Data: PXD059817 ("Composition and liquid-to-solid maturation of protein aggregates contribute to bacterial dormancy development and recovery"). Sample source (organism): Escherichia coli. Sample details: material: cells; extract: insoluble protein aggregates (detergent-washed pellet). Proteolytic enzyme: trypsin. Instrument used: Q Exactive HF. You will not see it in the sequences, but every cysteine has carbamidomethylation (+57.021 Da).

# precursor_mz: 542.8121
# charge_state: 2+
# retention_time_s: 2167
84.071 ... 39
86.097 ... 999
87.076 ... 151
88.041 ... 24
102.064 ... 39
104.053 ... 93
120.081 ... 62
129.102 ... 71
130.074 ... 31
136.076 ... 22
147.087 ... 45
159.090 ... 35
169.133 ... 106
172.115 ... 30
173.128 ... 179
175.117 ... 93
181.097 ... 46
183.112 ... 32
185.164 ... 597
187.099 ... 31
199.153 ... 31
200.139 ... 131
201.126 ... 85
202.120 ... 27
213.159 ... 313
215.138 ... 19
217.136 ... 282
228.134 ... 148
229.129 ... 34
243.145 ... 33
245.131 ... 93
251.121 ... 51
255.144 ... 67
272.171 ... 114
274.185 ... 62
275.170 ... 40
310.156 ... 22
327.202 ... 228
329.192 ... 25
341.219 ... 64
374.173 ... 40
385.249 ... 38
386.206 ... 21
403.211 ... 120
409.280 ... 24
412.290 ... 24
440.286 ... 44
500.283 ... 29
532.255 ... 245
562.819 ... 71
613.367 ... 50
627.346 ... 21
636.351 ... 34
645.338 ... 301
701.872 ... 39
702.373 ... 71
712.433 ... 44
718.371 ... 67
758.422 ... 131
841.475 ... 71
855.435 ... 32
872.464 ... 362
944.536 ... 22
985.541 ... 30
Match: VLNLLEMPR
P(correct): 99%
PTMs: none | Precursor error: -1.3 ppm | Explained intensity: 63% | Bonds covered: 8 of 8 | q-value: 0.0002 | Order not fixed by the main ion series: none
Ions assigned: 86.10 -> Imm-L/I, 104.05 -> Imm-M, 175.12 -> y1, 185.16 -> a2, 200.14 -> int LN-CO, 213.16 -> b2, 228.13 -> int LN, 255.14 -> y2-NH3, 272.17 -> y2, 327.20 -> b3, 341.22 -> int LNL, 403.21 -> y3, 412.29 -> a4, 440.29 -> b4, 532.26 -> y4, 645.34 -> y5, 758.42 -> y6, 855.44 -> y7-NH3, 872.46 -> y7, 985.54 -> y8
Probable co-eluting peptide: MLEVLDIPR/2 at m/z 543.30, with 245.13 -> b2, 374.17 -> b3, 500.28 -> y4, 613.37 -> y5, 712.43 -> y6, 841.48 -> y7